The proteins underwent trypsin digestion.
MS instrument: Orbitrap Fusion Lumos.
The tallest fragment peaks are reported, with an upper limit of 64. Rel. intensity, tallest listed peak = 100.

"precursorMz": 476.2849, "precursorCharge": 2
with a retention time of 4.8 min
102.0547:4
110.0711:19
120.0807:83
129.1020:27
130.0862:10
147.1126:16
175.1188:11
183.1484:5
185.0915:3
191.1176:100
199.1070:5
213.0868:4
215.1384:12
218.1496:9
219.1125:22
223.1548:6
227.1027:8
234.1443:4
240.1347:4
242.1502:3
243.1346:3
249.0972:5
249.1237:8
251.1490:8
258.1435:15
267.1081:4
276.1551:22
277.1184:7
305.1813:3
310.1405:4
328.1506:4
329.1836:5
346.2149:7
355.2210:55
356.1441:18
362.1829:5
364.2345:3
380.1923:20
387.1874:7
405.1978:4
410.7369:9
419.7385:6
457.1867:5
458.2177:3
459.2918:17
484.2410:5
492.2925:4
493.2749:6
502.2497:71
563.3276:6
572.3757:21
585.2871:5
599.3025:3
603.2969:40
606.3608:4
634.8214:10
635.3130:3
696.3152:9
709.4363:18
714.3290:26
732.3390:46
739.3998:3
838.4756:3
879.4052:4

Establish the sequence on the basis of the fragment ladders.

For precursor m/z 476.2849 and charge 2+: neutral mass 950.555 Da.

Series: y; read from: C-terminus; start: water plus a proton (19.018):
y1 147.1126: +128.0948 = K
y2 218.1496: +71.0370 = A
y4 459.2918: +241.1422 = a mass that would fit L/I + Q
y5 572.3757: +113.0839 = L/I
y6 709.4363: +137.0606 = H
y7 838.4756: +129.0393 = E
Delta mass, final y ion to intact peptide (MH+): 113.09 = L/I

We read the b series from the N-terminus, starting from a proton (1.007):
b2 243.1346: +242.1273 = a mass that would fit E + L/I, or K + N
b3 380.1923: +137.0577 = H
b4 493.2749: +113.0826 = L/I
b5 606.3608: +113.0859 = L/I
What is left from the last b ion to MH+ less water: 327.19 = an unassigned stretch

Between the cleavages of b 606.3608 and y 218.1496, by the precursor mass: 128.06 = Q

The peptide that matches is LEHLLQAK, with a calculated mass of 950.555 Da. The steps do not tell L from I, so the letters chosen there are not shown by the ladders.

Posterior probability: 99%
Assigned peaks:
102.0547: Imm-E
110.0711: Imm-H
129.1020: y1-H2O
130.0862: y1-NH3
147.1126: y1
215.1384: a2
218.1496: y2
243.1346: b2
329.1836: y3-NH3
355.2210: y6(2+)
362.1829: b3-H2O
364.2345: internal-HLL
380.1923: b3
410.7369: y7-H2O(2+)
419.7385: y7(2+)
459.2918: y4
492.2925: internal-HLLQ
493.2749: b4
572.3757: y5
606.3608: b5
709.4363: y6
838.4756: y7
Looks chimeric with: AFETPEEK (2+), giving b2 219.1125, y2 276.1551, y3 405.1978, y4 502.2497, y5 603.2969, y6 732.3390, y7 879.4052